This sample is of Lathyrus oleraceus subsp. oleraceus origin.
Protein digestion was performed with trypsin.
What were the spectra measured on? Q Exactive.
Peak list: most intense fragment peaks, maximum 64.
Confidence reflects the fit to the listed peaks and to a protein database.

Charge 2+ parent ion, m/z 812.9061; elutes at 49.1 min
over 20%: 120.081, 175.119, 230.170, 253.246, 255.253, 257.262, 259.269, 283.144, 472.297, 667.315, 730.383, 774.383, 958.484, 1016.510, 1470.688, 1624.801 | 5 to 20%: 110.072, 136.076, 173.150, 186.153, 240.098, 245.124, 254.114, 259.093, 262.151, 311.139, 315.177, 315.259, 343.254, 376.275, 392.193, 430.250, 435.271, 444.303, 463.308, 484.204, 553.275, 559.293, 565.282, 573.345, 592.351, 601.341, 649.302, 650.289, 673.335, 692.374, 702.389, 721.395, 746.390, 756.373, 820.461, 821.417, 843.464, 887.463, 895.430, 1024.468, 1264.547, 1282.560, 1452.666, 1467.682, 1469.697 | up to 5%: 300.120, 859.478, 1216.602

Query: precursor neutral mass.
1623.798 Da, which is the difference m/z − 1.00728 multiplied by 2.

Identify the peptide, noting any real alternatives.
(tmt)-LEEEIDNGSFSR 0.99

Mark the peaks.
120.08 immonium F, 175.12 y1, 230.17 intact tag, 245.12 y2-NH3, 262.15 y2, 315.26 a1, 343.25 b1, 392.19 y3-NH3, 444.30 a2, 472.30 b2, 553.28 y5, 573.35 a3, 601.34 b3, 649.30 y6-H2O, 650.29 y6-NH3, 667.32 y6, 702.39 a4, 730.38 b4, 843.46 b5, 895.43 y8, 958.48 b6, 1024.47 y9, 1216.60 b9, 1264.55 y11-H2O, 1282.56 y11, 1624.80 parent

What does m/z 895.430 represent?
Ion: y8. m/z: 895.430. Corresponds to the last 8 residues (IDNGSFSR), charge 1+.